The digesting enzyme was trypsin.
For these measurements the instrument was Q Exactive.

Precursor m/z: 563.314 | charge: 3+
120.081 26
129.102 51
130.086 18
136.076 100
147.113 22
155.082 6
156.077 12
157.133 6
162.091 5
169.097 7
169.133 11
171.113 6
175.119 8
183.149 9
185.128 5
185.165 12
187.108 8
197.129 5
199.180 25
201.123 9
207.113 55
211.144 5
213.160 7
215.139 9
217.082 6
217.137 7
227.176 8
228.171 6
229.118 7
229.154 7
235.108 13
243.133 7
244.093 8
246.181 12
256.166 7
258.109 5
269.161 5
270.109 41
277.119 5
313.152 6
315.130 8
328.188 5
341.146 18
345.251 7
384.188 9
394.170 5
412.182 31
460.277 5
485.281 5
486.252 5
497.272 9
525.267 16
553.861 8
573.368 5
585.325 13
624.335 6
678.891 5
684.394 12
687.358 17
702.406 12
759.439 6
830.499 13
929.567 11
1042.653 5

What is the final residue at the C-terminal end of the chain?
Lysine, symbol K.

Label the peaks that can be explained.
y1 at 147.113, y2 at 246.181, y3 at 345.251, y4 at 460.277, y6 at 702.406, y7 at 830.499, y8 at 929.567, y9 at 1042.653, y13++ at 678.891, y14+++ at 485.281, b2 at 235.108, y1-H2O at 129.102, y1-NH3 at 130.086, y2-H2O at 228.171, y2-NH3 at 229.154, y6-H2O at 684.394, a2 at 207.113, int(GDA) at 244.093, int(AAI) at 256.166, int(DAA) at 258.109, int(PGD) at 270.109, int(GDAA) at 315.130, int(LDV) at 328.188, int(APGD) at 341.146, int(PGDAA) at 412.182, int(PGDAAI) at 525.267, imm(Y) at 136.076

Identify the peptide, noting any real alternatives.
YAPGDAAIVKELDVVK
Estimated confidence: 0.99